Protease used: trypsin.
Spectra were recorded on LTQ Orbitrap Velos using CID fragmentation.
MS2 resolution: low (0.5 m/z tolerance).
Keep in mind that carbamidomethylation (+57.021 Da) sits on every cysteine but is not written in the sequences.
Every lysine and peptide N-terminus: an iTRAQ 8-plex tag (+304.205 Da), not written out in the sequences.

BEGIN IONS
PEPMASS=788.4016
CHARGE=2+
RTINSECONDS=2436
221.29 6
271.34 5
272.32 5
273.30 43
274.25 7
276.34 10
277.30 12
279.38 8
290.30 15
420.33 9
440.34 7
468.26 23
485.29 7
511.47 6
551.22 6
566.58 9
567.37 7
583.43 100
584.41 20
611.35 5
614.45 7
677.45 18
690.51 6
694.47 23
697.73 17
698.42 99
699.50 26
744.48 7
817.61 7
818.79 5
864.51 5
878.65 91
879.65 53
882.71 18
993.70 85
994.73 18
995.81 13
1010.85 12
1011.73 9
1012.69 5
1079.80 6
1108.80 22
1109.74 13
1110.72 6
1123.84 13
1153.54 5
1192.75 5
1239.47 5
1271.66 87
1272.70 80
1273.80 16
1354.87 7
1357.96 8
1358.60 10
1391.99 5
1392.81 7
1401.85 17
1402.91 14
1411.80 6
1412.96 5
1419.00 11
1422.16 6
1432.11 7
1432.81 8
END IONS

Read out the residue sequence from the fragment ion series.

For the precursor at m/z 788.4016 in charge state 2+, the neutral mass is 1574.789 Da.

We read the y series from the C-terminus, starting from water plus a proton (19.018):
y2 290.30: +271.28 = a gap that could be D + R
y4 566.58: +276.28 = a gap that could be E + F, or E + M(+15.99), or L/I + Y
y5 694.47: +127.89 = Q
y7 878.65: +184.18 = a gap that could be A + L/I, or P + S
y8 993.70: +115.05 = D
y9 1108.80: +115.10 = D
Interval from the last y ion to the full peptide (MH+): 467.00 = Y with the terminal +304.21

Take a proton (1.007) as the start and read the b series from the N-terminus:
b2 583.43: +582.42 = a gap that could be D + Y, or F + M, or M + M(+15.99), after taking off the terminal +304.21
b3 698.42: +114.99 = D
b5 882.71: +184.29 = a gap that could be A + L/I, or P + S
b7 1123.84: +241.13 = a gap that could be L/I + Q
b9 1401.85: +278.01 = a gap that could be D + Y, or F + M, or M + M(+15.99)
The gap from the last b ion to the whole peptide (MH+, less water) is 155.94, which corresponds to R

From b 1123.84, y 566.58 and the neutral mass: 113.62 = L/I
From b 1123.84, y 290.30 and the neutral mass: 162.66 = Y
From b 1401.85, y 290.30 and the neutral mass: 115.35 = D

Partial sequence: YDD{184.29}QLYDR. Read L as L or I.

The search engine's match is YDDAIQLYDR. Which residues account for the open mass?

184.29 = AI (calculated 184.121)
Peptide mass: 1574.788 Da (calculated).

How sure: near certain, 99%
Explained peaks: 273.30 [y2-NH3]; 290.30 [y2]; 440.34 [a1]; 566.58 [y4]; 583.43 [b2]; 584.41 [b2 13C]; 677.45 [y5-NH3]; 694.47 [y5]; 698.42 [b3]; 699.50 [b3 13C]; 864.51 [b5-H2O]; 878.65 [y7]; 879.65 [y7 13C]; 882.71 [b5]; 993.70 [y8]; 994.73 [y8 13C]; 1108.80 [y9]; 1109.74 [y9 13C]; 1123.84 [b7]; 1401.85 [b9]; 1402.91 [b9 13C]